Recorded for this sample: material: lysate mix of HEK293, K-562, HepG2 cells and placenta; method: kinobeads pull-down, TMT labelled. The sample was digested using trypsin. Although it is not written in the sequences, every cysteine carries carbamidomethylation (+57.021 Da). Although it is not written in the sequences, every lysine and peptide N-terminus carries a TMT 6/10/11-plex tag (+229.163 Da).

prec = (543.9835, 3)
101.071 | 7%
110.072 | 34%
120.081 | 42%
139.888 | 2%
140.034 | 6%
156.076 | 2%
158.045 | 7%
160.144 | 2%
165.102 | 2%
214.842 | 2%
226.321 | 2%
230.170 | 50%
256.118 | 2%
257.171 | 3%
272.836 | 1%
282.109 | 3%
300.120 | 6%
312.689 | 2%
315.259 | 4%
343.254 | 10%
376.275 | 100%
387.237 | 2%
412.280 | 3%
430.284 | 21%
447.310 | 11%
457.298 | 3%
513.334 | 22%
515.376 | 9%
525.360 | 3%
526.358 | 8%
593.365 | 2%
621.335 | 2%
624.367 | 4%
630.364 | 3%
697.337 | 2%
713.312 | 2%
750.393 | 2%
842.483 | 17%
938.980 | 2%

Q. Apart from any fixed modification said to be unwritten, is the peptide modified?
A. The answer is no.

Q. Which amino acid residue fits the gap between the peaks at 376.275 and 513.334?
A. Between the peaks lies a gap of 137.059, matching histidine (H), for which the residue mass is 137.059.

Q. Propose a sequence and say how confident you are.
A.
1) ISLPSDFQHK, almost certain

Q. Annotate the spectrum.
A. 101.071 imm. Q | 110.072 imm. H | 120.081 imm. F | 230.170 intact tag | 257.171 y2++ | 282.109 internal PSD-H2O | 300.120 internal PSD | 312.689 y3-NH3++ | 315.259 a1+ | 343.254 b1+ | 376.275 y1+ | 412.280 b2-H2O+ | 430.284 b2+ | 513.334 y2+ | 515.376 a3+ | 525.360 b3-H2O+ | 624.367 y3-NH3+ | 842.483 b6+